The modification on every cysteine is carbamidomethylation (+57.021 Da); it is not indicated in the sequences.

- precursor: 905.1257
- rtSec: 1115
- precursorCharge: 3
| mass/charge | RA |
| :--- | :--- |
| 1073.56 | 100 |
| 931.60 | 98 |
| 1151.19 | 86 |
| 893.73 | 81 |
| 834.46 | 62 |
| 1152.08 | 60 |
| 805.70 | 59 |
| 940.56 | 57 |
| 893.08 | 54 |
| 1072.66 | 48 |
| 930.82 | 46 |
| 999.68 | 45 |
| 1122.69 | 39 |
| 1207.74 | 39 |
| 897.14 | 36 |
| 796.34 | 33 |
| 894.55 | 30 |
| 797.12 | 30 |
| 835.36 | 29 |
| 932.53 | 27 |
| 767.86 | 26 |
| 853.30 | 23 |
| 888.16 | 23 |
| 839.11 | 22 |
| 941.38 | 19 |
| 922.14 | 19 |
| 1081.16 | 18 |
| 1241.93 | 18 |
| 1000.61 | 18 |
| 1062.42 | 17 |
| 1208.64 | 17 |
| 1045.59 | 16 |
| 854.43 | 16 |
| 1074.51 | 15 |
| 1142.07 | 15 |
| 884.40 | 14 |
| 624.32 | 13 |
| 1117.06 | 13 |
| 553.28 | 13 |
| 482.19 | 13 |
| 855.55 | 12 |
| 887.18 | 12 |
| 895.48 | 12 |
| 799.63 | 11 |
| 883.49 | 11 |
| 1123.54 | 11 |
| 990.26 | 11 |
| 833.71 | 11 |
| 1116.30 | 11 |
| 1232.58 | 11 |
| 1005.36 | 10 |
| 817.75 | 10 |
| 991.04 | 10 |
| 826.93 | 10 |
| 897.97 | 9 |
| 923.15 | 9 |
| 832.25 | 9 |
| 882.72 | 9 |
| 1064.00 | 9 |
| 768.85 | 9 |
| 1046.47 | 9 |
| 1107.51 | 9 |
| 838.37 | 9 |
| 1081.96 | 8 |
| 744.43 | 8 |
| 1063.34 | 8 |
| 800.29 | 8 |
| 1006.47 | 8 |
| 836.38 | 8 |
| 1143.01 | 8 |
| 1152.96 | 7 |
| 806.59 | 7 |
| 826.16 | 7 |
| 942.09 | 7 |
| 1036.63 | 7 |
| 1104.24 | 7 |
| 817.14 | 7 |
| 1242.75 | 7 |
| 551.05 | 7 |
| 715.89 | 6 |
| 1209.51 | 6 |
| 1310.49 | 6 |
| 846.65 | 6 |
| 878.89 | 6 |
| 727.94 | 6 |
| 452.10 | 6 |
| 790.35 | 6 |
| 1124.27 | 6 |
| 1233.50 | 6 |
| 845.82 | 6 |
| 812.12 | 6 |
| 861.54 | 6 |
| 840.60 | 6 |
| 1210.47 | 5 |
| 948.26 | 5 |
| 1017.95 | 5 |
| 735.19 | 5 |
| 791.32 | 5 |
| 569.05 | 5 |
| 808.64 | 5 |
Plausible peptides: {"EAVIGVFHPGDHGSTFGGNPLAAHIGR": "99%"}
Monoisotopic mass: 2712.3521 Da | Error: +1.2 ppm | Intensity explained: 38% | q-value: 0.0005 | Measured neutral mass: 2712.355 Da
Ion assignments: 482.19 y4, 553.28 y5, 624.32 y6, 727.94 y15^2, 767.86 y23^3, 796.34 y16^2, 805.70 y24^3, 834.46 y8, 835.36 y8+i, 853.30 b8, 854.43 b8+i, 882.72 y18^2, 883.49 b18^2, 930.82 y19^2, 940.56 b19^2, 999.68 y20^2, 1005.36 y10, 1006.47 y10+i, 1045.59 b21^2 or y11-17, 1062.42 y11, 1063.34 y11+i, 1081.16 b22^2, 1122.69 y22^2, 1151.19 y23^2, 1207.74 y24^2, 1241.93 b25^2

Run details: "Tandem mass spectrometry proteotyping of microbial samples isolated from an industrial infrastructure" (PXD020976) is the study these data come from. The digesting enzyme was trypsin. Spectra from LTQ Orbitrap. Fragments were measured at unit resolution, so match them within 0.5 m/z.